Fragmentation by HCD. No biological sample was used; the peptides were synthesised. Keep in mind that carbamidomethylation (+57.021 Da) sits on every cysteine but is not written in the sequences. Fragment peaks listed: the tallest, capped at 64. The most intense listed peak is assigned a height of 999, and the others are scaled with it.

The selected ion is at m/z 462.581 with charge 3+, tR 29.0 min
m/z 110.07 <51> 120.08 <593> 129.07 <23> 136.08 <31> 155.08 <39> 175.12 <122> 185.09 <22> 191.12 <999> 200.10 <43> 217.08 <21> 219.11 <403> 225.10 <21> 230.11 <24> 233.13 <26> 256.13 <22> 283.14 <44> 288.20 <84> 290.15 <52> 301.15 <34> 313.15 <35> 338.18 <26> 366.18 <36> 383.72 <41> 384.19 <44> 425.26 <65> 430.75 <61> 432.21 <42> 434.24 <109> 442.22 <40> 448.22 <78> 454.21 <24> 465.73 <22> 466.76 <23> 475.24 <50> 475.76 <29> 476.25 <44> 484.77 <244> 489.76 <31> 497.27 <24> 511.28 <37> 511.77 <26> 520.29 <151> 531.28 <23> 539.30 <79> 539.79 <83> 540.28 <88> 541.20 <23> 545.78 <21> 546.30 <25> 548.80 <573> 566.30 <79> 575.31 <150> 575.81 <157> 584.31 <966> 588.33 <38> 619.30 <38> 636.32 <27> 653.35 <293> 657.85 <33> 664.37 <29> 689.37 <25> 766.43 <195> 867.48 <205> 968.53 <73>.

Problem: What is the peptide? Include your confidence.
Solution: AFAGATTLNNHIR
Confidence: 0.99

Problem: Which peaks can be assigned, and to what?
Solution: 110.07 imm H, 120.08 imm F, 129.07 internal-AG, 175.12 y1, 191.12 a2, 200.10 internal-AGA, 219.11 b2, 230.11 internal-GAT, 288.20 y2, 290.15 b3, 301.15 internal-AGAT, 383.72 y6 2+, 425.26 y3, 434.24 y7 2+, 475.76 y8-H2O 2+, 476.25 y8-NH3 2+, 484.77 y8 2+, 511.28 y9-H2O 2+, 511.77 y9-NH3 2+, 520.29 y9 2+, 539.30 y4, 539.79 y10-H2O 2+, 540.28 y10-NH3 2+, 548.80 y10 2+, 575.31 y11-H2O 2+, 575.81 y11-NH3 2+, 584.31 y11 2+, 636.32 y5-NH3, 653.35 y5, 657.85 y12 2+, 766.43 y6, 867.48 y7, 968.53 y8

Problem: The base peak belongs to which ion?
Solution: m/z 191.12, ion a2, the first 2 residues (AF), charge 1+, minus CO.

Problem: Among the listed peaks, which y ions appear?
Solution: y1, y2, y3, y4, y5, y6, y7, y8, y9, y10, y11 and y12.

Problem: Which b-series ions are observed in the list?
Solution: b2 and b3.